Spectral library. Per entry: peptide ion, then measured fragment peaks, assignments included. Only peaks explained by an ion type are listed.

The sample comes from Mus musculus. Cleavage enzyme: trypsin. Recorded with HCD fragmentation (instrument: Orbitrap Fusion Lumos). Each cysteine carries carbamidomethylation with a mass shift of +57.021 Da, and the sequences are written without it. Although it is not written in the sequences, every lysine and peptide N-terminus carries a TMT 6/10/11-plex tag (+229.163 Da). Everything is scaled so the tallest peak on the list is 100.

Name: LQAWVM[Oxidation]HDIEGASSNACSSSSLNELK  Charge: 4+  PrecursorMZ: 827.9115
133.0428   8 (imm(C(cam)))
159.0915   7 (imm(W))
230.1701   52 (whole tag)
244.0925   7 (internal NE)
343.2537   7 (b(1))
376.2758   100 (y(1))
471.3125   10 (b(2))
489.3601   45 (y(2))
542.3505   16 (b(3))
600.3920   7 (y(3)-H2O)
613.8131   42 (b(8) 2+)
618.4030   26 (y(3))
670.3559   19 (b(9) 2+)
700.4362   6 (a(4))
728.4301   19 (b(4))
732.4453   52 (y(4))
734.8769   28 (b(10) 2+)
763.3875   37 (b(11) 2+)
798.9061   31 (b(12) 2+)
833.4171   15 (b(13)-H2O 2+)
833.9174   21 (b(13)-H2O 2+ isotope)
842.4235   13 (b(13) 2+)
845.5292   22 (y(5))
876.9330   11 (b(14)-H2O 2+)
910.5367   9 (b(6)-CH4SO)
932.5607   20 (y(6))
933.9569   7 (b(15)-H2O 2+)
934.4544   8 (b(15)-NH3 2+)
942.9588   14 (b(15) 2+)
974.5334   18 (b(6))
978.4772   16 (b(16) 2+)
1019.5923   13 (y(7))
1106.6246   8 (y(8))
1193.6545   8 (y(9))
1226.6178   8 (b(8))
P(correct): 99%